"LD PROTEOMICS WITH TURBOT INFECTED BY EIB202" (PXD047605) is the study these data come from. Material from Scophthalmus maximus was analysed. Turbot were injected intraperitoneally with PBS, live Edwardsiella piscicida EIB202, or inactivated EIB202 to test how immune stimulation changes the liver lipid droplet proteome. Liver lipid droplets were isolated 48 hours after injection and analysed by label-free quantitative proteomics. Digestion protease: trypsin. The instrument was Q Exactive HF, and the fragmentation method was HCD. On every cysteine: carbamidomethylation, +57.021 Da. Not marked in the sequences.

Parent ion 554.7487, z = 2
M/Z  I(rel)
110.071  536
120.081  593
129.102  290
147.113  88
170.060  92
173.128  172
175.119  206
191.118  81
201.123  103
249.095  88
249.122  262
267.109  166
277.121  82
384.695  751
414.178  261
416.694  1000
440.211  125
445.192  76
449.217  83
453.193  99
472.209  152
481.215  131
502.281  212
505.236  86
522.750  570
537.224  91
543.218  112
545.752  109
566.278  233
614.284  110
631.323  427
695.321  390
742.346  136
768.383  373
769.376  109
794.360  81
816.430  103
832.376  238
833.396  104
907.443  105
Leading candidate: FEHELMM(ox)R - uncertain, 50% or FEHELM(ox)MR - uncertain, 45%
Annotated peaks under the best match:
110.071 immonium H
120.081 immonium F
175.119 y1
249.122 a2
267.109 internal-EH
277.121 b2
384.695 y6-CH4SO++
414.178 b3
416.694 y6++
449.217 y7-CH4SO++
453.193 y3
472.209 y7-H2O++
481.215 y7++
502.281 y4-CH4SO
522.750 precursor-CH4SO++
543.218 b4
545.752 precursor-H2O++
566.278 y4
631.323 y5-CH4SO
695.321 y5
768.383 y6-CH4SO
832.376 y6